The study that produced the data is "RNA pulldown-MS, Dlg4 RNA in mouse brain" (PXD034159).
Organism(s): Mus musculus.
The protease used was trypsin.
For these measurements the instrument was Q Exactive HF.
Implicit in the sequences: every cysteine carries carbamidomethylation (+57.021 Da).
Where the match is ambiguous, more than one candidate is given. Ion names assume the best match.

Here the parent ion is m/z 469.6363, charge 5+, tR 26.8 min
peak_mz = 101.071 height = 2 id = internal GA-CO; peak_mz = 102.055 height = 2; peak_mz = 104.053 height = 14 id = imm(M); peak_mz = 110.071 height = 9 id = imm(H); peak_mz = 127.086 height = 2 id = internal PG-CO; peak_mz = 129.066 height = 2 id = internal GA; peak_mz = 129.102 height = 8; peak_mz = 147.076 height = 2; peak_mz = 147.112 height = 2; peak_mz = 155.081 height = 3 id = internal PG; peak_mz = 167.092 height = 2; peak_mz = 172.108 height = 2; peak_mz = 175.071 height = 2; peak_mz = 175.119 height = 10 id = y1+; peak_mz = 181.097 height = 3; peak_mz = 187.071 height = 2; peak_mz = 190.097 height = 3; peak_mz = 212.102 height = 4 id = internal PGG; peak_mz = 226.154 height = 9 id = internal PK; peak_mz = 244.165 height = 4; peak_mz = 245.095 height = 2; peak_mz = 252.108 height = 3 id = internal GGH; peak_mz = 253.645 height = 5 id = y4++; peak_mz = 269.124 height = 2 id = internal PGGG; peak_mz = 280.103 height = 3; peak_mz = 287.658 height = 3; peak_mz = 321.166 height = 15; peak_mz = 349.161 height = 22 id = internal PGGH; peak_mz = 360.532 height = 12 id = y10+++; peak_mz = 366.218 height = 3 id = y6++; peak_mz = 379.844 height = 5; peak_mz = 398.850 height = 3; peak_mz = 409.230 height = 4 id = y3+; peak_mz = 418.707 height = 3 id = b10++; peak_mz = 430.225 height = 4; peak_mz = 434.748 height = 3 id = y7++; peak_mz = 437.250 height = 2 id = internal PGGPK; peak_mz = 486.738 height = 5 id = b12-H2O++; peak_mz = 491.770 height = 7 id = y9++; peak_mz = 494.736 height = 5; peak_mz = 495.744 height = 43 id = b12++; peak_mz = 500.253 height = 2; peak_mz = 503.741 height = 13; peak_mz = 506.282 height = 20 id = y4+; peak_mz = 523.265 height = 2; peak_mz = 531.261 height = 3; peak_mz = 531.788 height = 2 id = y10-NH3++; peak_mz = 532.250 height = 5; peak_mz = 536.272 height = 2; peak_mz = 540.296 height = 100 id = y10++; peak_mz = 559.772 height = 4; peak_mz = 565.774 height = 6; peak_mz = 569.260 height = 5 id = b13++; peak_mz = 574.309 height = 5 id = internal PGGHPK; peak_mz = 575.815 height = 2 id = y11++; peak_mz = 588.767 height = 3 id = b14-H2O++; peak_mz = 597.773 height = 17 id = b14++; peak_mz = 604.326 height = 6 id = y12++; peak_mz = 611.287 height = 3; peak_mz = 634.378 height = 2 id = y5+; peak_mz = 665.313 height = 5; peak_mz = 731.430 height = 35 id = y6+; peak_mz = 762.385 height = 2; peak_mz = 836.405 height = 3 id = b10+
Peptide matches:
#1 MPGGPKPGGGPGM(+15.99)GAPGGHPKPPHR (0.65)
#2 M(+15.99)PGGPKPGGGPGMGAPGGHPKPPHR (0.35)
The peaks do not settle the modification site.
Protein: Splicing factor, proline- and glutamine-rich (Sfpq, Q8VIJ6)
Taxon: Mus musculus